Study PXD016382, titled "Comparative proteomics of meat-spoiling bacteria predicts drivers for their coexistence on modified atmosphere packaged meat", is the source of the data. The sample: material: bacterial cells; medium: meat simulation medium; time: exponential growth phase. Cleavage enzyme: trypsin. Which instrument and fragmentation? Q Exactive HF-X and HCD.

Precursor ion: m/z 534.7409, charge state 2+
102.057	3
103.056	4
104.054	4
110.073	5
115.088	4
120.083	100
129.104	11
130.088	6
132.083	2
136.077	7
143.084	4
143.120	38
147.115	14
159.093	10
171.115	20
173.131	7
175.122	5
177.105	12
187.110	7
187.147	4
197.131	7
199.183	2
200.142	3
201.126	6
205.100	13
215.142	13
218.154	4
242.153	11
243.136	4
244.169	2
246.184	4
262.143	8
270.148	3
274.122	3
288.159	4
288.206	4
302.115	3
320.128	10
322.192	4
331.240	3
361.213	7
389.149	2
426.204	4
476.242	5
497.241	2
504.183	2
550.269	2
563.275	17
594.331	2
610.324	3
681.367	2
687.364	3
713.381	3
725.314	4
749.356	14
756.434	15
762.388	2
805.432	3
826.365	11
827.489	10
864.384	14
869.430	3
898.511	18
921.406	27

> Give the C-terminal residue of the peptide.
K, that is, lysine.

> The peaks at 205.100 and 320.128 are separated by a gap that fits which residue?
The spacing comes out at 115.028. That corresponds to aspartate (D), residue mass 115.027.

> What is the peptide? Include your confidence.
FGDWSDVDK
Confidence in the match: 99%

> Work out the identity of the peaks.
y1 +K	147.115
y2 +D	262.143
y3 +V	361.213
y4 +D	476.242
y5 +S	563.275
y6 +W	749.356
y7 +D	864.384
y8 +G	921.406
b2 +FG	205.100
b3 +D	320.128
y1-H2O	129.104
y1-NH3	130.088
b3-H2O	302.115
a2	177.105
WS internal	274.122
DWS internal	389.149
immonium F	120.083
immonium W	159.093

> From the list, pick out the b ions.
b2 and b3.